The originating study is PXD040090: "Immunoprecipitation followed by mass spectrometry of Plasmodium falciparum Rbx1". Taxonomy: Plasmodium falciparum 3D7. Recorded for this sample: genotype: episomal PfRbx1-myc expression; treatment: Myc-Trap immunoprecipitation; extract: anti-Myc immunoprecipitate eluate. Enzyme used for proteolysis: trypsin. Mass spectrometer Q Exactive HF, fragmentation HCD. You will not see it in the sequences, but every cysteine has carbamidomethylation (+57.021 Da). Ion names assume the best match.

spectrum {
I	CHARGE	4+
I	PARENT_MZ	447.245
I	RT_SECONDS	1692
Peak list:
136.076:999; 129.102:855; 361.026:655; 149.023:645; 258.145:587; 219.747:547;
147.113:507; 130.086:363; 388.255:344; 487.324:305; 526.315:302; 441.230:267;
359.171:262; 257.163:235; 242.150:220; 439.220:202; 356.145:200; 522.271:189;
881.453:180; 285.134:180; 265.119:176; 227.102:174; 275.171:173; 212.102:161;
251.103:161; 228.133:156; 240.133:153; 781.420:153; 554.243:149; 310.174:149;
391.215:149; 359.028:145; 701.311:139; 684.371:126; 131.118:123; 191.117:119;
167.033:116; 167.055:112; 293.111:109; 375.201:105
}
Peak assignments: 129.102 (y1-H2O), 130.086 (y1-NH3), 147.113 (y1), 257.163 (y2-H2O), 258.145 (y2-NH3), 275.171 (y2), 356.145 (int PEE), 388.255 (y3), 441.230 (b7²⁺), 487.324 (y4), 526.315 (b4), 881.453 (b7)
Candidates:
* KLFHPEEISSMVLQK	90%
Modified residues: none; Theoretical neutral mass: 1784.9495 Da; Matched intensity: 40%; Organism: Plasmodium falciparum; Residues whose order the peaks leave open: K1-H4, P5-E7, I8-M11